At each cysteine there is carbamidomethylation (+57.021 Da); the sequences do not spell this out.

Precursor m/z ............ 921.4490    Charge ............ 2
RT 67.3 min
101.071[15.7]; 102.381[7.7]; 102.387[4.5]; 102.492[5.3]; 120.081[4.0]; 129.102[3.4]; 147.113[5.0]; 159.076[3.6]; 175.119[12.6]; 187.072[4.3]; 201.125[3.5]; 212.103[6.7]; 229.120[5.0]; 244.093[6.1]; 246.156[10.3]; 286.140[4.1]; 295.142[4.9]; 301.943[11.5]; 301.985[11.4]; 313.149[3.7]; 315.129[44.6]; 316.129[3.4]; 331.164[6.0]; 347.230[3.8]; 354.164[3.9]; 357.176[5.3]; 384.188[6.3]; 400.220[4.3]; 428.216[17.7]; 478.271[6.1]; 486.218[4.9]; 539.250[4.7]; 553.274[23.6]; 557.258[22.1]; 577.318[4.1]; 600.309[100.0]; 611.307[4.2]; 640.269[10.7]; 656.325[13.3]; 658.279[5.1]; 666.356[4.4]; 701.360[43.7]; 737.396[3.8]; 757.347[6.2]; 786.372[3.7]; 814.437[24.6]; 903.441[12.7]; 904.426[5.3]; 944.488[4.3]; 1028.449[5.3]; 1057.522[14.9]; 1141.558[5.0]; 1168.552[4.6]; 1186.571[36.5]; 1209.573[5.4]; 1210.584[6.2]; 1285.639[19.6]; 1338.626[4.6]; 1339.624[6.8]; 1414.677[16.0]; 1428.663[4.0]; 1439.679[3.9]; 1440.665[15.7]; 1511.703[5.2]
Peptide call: ADQLEVENELTPQEAR - almost certain, 99%
Theoretical neutral mass: 1840.8803 Da; Intensity explained: 65%; Bond coverage: 12 of 15; Residues the ladder does not order: A1-D2, N8-E9, Q13-E14
Assignments: 175.119 -> y1, 246.156 -> y2, 600.309 -> y5, 701.360 -> y6, 814.437 -> y7, 1057.522 -> y9, 1186.571 -> y10, 1285.639 -> y11, 1414.677 -> y12, 187.072 -> b2, 315.129 -> b3, 428.216 -> b4, 557.258 -> b5, 656.325 -> b6, 1028.449 -> b9, 1339.624 -> b12, 1168.552 -> y10-H2O, 539.250 -> b5-H2O, 159.076 -> a2, 400.220 -> a4, 201.125 -> int(EV-CO), 229.120 -> int(EV), 244.093 -> int(DQ), 357.176 -> int(DQL), 486.218 -> int(DQLE), 101.071 -> imm(Q)

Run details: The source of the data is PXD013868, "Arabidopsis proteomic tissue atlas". Sampled organism(s): Arabidopsis thaliana. The digestion used trypsin. The spectra come from Q Exactive HF, and fragmentation was by HCD.